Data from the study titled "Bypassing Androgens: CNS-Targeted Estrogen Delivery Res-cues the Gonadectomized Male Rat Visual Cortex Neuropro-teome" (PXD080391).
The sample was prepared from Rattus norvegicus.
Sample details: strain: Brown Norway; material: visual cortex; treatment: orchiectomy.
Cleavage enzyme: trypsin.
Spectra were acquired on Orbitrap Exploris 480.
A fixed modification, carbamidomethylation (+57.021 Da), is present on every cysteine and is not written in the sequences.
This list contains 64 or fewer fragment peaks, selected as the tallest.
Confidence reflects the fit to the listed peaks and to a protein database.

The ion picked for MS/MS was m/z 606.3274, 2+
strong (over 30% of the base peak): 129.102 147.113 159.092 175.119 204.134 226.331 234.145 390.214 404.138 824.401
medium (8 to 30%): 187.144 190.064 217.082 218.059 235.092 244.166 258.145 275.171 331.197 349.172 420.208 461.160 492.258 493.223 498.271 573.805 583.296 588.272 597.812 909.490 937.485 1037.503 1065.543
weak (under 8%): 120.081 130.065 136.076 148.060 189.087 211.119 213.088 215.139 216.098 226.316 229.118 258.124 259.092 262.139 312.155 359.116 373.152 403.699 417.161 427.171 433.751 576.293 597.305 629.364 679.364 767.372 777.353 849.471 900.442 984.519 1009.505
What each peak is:
| m/z | ion |
|---|---|
| 147.113 | y1 +K |
| 275.171 | y2 +Q |
| 629.364 | y6 |
| 984.519 | y11 |
| 583.296 | b7 |
| 767.372 | b9 +PS |
| 824.401 | b10 +G |
| 937.485 | b11 +L |
| 1065.543 | b12 +Q |
| 129.102 | y1-H2O |
| 258.145 | y2-NH3 |
| 211.119 | b2-NH3 |
| 403.699 | b10-H2O(2+) |
| 909.490 | a11 |
| 597.812 | precursor-NH3(2+) |
Match: ARGPGGSPSGLQK (confident, 99%)
Elemental formula: C50H86N18O17
Theoretical neutral mass: 1210.6418 Da
Mass error: -1.3 ppm
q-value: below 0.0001
Species: Rattus norvegicus
Precursor neutral mass: 1210.640 Da